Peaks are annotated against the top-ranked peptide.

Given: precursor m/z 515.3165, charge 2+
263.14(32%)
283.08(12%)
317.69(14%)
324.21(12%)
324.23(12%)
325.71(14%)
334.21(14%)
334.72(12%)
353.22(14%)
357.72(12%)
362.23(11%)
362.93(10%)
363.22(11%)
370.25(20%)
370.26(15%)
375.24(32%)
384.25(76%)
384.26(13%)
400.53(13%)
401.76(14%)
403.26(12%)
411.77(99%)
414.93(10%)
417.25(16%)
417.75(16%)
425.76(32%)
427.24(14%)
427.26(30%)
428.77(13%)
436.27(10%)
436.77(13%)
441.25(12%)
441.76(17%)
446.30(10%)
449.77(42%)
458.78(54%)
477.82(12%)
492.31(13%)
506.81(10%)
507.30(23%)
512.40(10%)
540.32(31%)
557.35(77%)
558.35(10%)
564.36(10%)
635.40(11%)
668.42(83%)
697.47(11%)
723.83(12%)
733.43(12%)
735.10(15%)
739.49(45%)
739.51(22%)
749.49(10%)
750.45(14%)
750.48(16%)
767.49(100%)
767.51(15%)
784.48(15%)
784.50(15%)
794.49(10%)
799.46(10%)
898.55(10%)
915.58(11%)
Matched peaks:
ion	m/z
b7	767.49
b6	668.42
b7^2+	384.25
b8^2+	449.77
y2	263.14
b7-18^2+	375.24
b5	540.32
b7-17	750.45
b6-18^2+	325.71
b4	427.24
b6^2+	334.72
b8-17^2+	441.25
y8	915.58
b8	898.55
precursor-17^2+	506.81
b7-18	749.49
Hits:
1) NGVRLKVML [98%]
Mods: none; Intensity explained: 36%; Bonds covered: 6 of 8; Protein match: RNA-binding protein 45 (Rbm45, Q8BHN5); Order taken from the database: G2-R4

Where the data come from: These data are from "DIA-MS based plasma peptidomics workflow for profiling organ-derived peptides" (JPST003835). Derived from Mus musculus. Sample conditions: material: plasma; extract: endogenous peptide extract. No digest: the peptides were measured without adding a protease. Which instrument? timsTOF HT.